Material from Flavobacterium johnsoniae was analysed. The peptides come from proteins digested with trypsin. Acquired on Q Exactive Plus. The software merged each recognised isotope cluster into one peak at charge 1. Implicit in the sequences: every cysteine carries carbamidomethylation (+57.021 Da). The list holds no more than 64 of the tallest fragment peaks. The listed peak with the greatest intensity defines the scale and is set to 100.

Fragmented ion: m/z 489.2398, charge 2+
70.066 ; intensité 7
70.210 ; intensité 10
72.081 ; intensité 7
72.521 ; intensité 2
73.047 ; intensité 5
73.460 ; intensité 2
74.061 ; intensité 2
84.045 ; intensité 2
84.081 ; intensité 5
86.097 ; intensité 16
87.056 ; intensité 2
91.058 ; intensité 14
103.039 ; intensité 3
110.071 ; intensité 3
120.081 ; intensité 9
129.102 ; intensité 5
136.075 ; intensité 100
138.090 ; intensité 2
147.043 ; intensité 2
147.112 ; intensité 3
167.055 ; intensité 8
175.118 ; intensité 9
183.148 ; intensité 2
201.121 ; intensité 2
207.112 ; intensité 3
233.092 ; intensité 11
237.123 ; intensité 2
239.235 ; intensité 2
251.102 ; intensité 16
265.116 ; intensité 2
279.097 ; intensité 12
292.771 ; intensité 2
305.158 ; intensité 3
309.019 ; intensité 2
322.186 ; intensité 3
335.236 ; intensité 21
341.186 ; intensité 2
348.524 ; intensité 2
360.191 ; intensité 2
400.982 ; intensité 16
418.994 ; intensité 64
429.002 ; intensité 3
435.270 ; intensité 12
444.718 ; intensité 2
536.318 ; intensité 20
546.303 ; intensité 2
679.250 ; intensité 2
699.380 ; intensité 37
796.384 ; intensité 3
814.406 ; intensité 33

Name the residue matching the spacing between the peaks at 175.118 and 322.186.
The gap amounts to 147.068; the matching residue is phenylalanine (F) at residue mass 147.068.

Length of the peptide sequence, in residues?
7 amino acid residues.

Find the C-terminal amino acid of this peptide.
R, arginine.

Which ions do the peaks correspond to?
y1 +R 175.12, y2 +F 322.19, y3 +L 435.27, y4 +T 536.32, y5 +Y 699.38, y6 +D 814.41, b2 +YD 279.10, y2-17 305.16, y5-18^2 341.19, a2 251.10, internal-YT-28 237.12, internal-YT 265.12, imm(T) 74.06, imm(L/I) 86.10, imm(F) 120.08, imm(Y) 136.08

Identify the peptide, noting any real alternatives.
YDYTLFR
Certainty: 99%

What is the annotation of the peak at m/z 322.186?
The peak at m/z 322.186 is y2: the last 2 residues (FR), charge 1+.